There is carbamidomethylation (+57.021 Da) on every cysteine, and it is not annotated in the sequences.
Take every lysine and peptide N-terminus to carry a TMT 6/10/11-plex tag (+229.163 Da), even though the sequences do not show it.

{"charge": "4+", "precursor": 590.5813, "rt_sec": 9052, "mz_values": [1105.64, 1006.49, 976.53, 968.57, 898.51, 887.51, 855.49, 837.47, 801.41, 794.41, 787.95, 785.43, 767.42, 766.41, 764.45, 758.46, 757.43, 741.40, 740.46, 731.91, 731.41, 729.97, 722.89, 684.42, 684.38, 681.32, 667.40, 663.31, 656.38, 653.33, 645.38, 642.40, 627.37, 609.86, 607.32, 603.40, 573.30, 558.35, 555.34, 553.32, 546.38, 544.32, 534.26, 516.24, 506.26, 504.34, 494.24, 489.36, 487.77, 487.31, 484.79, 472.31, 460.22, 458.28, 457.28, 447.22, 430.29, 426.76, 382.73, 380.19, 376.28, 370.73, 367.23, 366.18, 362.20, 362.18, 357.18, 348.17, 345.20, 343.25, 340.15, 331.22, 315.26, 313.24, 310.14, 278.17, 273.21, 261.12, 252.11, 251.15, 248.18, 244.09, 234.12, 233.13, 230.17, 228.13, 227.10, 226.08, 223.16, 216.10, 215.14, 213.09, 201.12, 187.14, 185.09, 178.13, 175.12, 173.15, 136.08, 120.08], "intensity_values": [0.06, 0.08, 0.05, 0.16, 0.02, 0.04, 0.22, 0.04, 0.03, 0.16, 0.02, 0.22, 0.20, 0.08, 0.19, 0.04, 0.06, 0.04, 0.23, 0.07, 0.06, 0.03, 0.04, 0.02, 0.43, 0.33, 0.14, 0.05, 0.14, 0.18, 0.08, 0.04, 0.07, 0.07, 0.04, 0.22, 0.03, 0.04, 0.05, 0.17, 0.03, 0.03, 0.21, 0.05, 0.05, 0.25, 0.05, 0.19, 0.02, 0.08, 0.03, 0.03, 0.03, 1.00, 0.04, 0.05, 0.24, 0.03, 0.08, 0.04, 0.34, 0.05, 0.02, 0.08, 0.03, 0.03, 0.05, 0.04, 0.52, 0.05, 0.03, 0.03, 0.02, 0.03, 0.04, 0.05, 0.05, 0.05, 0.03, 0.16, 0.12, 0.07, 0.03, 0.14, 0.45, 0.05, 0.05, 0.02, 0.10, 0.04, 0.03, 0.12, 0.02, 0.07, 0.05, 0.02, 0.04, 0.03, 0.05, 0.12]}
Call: DLPETLNELHLDHNKI
How sure: 99%
Chemical formula: C99[13C]8H173N25[15N]2O32; Theoretical neutral mass: 2358.2949 Da; Mass error: +0.5 ppm; Intensity explained: 58%; Protein: Biglycan (BGN, P21810); Position in protein: 226-241; Taxon: Homo sapiens
Assignments: 458.28 [b2], 345.20 [b1], 230.17 [tag ion], 684.38 [b4], 430.29 [a2], 740.46 [y4], 855.49 [y5], 785.43 [b5], 603.40 [y3], 767.42 [b5-H2O], 489.36 [y2], 553.32 [y7^2], 968.57 [y6], 251.15 [internal LH], 656.38 [a4], 223.16 [internal LH-CO], 366.18 [internal HLD], 731.91 [y10^2 isotope], 187.14 [internal TL-CO], 244.09 [internal NE], 609.86 [y8^2], 731.41 [y10^2], 1105.64 [y7], 757.43 [a5], 494.24 [internal NELH], 227.10 [internal PE], 370.73 [y4^2], 357.18 [internal LNE], 555.34 [b3], 228.13 [internal LN], 722.89 [y10-NH3^2], 380.19 [internal ELH], 837.47 [y5-H2O], 216.10 [internal NE-CO], 544.32 [y7-H2O^2], 215.14 [internal TL], 472.31 [internal NK], 252.11 [internal HN], 362.18 [internal ELH-H2O], 484.79 [y6^2], 226.08 [internal NE-H2O], 898.51 [b6], 787.95 [y11^2]

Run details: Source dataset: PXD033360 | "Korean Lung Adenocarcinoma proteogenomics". In terms of species, the sample is from Homo sapiens. Sample conditions: material: lung tissue; clinical group: never-smoker lung adenocarcinoma without EGFR or ALK alteration; extract: tryptic peptides, high-pH reversed-phase fraction, global proteome; fraction: 8. Proteolytic enzyme: trypsin. The spectra come from Q Exactive, and fragmentation was by HCD.